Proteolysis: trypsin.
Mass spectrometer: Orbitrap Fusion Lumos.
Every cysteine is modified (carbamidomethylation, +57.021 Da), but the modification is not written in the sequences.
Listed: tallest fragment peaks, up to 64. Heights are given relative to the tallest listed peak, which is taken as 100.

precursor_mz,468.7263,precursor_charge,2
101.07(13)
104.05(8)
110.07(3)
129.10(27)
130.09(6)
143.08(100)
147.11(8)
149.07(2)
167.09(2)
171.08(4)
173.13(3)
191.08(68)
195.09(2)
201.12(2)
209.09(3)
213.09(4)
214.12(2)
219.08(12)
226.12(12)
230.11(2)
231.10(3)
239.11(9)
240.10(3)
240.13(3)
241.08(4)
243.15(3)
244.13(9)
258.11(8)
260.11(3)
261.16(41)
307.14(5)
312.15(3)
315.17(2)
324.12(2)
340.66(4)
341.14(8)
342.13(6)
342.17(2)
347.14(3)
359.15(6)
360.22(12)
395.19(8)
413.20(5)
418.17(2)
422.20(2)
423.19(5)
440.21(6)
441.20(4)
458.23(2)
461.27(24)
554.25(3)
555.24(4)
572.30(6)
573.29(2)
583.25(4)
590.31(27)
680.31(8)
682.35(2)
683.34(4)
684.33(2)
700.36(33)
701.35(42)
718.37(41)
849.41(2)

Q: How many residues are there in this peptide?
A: 8 residues.

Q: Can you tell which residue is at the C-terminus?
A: K, lysine.

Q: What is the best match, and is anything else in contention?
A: SMQETVNK
Posterior probability: 99%
Other possibilities: n/a

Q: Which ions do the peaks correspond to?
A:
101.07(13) imm(Q)
104.05(8) imm(M)
110.07(3) unassigned
129.10(27) y1-H2O
130.09(6) y1-NH3
143.08(100) unassigned
147.11(8) y1
149.07(2) unassigned
167.09(2) unassigned
171.08(4) unassigned
173.13(3) internal TV-CO
191.08(68) a2
195.09(2) unassigned
201.12(2) internal TV
209.09(3) unassigned
213.09(4) internal ET-H2O
214.12(2) internal VN
219.08(12) b2
226.12(12) unassigned
230.11(2) internal QE-CO
231.10(3) internal ET
239.11(9) unassigned
240.10(3) internal QE-H2O
240.13(3) unassigned
241.08(4) unassigned
243.15(3) y2-H2O
244.13(9) y2-NH3
258.11(8) internal QE
260.11(3) internal MQ
261.16(41) y2
307.14(5) unassigned
312.15(3) unassigned
315.17(2) internal TVN
324.12(2) unassigned
340.66(4) unassigned
341.14(8) internal QET-H2O
342.13(6) unassigned
342.17(2) unassigned
347.14(3) b3
359.15(6) internal QET
360.22(12) y3
395.19(8) unassigned
413.20(5) unassigned
418.17(2) unassigned
422.20(2) unassigned
423.19(5) unassigned
440.21(6) unassigned
441.20(4) unassigned
458.23(2) internal QETV
461.27(24) y4
554.25(3) unassigned
555.24(4) unassigned
572.30(6) y5-H2O
573.29(2) unassigned
583.25(4) unassigned
590.31(27) y5
680.31(8) unassigned
682.35(2) unassigned
683.34(4) unassigned
684.33(2) unassigned
700.36(33) y6-H2O
701.35(42) y6-NH3
718.37(41) y6
849.41(2) y7

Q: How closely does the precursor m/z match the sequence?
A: Theoretical m/z 468.7264; mass error -0.2 ppm.